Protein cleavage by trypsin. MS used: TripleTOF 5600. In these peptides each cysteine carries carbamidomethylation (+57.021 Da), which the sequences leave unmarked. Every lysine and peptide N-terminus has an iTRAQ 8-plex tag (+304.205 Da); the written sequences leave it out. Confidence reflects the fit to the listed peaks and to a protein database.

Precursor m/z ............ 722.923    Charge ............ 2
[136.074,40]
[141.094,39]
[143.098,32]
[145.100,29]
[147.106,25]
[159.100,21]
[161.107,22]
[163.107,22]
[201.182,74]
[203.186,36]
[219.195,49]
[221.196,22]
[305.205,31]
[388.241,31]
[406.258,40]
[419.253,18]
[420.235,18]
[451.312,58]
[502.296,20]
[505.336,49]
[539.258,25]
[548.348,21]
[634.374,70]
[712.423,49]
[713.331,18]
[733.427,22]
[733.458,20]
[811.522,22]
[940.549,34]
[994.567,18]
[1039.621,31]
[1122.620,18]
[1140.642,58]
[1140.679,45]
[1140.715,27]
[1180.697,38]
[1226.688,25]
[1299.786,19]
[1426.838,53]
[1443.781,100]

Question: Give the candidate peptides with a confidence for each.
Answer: TVEVFNK
How sure: 90%
Could also be: none

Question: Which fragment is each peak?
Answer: b1 (406.258), y1 (451.312), b2 (505.336), b3 (634.374), y3 (712.423), b4 (733.427), y5 (940.549), b6 (994.567), y6 (1039.621)

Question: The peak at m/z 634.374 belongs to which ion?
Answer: Peak at m/z 634.374, assigned b3: the first 3 residues (TVE), charge 1+.

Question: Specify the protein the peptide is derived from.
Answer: Glucosamine/galactosamine-6-phosphate isomerase domain-containing protein (Ahy_A07g034189, A0A445CB67), residues 177 to 183 (shared; other genes: 1).

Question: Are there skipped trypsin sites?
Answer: None.